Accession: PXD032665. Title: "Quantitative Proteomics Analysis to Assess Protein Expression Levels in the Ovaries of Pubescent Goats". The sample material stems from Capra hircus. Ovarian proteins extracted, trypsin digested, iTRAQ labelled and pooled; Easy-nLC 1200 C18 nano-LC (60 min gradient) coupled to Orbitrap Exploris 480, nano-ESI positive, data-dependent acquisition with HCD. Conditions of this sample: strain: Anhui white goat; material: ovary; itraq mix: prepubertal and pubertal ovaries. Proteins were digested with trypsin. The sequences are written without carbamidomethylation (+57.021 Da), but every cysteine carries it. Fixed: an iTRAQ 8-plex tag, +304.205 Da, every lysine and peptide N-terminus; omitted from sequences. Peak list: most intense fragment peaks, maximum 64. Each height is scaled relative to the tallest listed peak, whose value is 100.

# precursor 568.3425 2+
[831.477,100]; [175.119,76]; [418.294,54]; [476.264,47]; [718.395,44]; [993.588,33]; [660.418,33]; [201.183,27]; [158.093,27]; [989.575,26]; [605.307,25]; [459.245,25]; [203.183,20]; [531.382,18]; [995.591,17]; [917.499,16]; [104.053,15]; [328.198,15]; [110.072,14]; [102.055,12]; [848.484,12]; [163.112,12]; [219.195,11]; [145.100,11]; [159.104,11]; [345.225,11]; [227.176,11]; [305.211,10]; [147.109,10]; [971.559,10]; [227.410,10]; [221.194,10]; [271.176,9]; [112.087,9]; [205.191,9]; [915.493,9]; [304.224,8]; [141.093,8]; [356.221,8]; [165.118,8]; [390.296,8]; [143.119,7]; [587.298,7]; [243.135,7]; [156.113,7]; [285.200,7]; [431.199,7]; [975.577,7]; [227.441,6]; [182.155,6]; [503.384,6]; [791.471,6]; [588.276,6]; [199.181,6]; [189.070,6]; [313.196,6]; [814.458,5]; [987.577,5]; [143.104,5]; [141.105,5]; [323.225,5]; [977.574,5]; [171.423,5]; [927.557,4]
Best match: LLEMGLR
How sure: confident, 99%
Next best: none in contention
Mods: only the fixed ones
Molecular formula: C43[13C]7H90N13[15N]O13S
Share of listed intensity explained: 50%
Cleavages seen: 6 of 6
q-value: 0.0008
Taxon: Capra hircus
Precursor neutral mass: 1134.670 Da
Order not fixed by the main ion series: none
Peak assignments:
[831.477,100] (unassigned); [175.119,76] (y1); [418.294,54] (b1); [476.264,47] (y4); [718.395,44] (y6); [993.588,33] (unassigned); [660.418,33] (b3); [201.183,27] (unassigned); [158.093,27] (y1-NH3); [989.575,26] (unassigned); [605.307,25] (y5); [459.245,25] (y4-NH3); [203.183,20] (unassigned); [531.382,18] (b2); [995.591,17] (unassigned); [917.499,16] (unassigned); [104.053,15] (Imm-M); [328.198,15] (y3-NH3); [110.072,14] (unassigned); [102.055,12] (Imm-E); [848.484,12] (b5); [163.112,12] (unassigned); [219.195,11] (unassigned); [145.100,11] (unassigned); [159.104,11] (unassigned); [345.225,11] (y3); [227.176,11] (unassigned); [305.211,10] (intact tag); [147.109,10] (unassigned); [971.559,10] (unassigned); [227.410,10] (unassigned); [221.194,10] (unassigned); [271.176,9] (y2-NH3); [112.087,9] (Imm-R-NH3); [205.191,9] (unassigned); [915.493,9] (unassigned); [304.224,8] (unassigned); [141.093,8] (unassigned); [356.221,8] (unassigned); [165.118,8] (unassigned); [390.296,8] (a1); [143.119,7] (unassigned); [587.298,7] (y5-H2O); [243.135,7] (internal LE); [156.113,7] (unassigned); [285.200,7] (unassigned); [431.199,7] (internal LEMG); [975.577,7] (unassigned); [227.441,6] (unassigned); [182.155,6] (unassigned); [503.384,6] (a2); [791.471,6] (b4); [588.276,6] (y5-NH3); [199.181,6] (unassigned); [189.070,6] (internal MG); [313.196,6] (unassigned); [814.458,5] (unassigned); [987.577,5] (unassigned); [143.104,5] (unassigned); [141.105,5] (unassigned); [323.225,5] (unassigned); [977.574,5] (unassigned); [171.423,5] (unassigned); [927.557,4] (unassigned)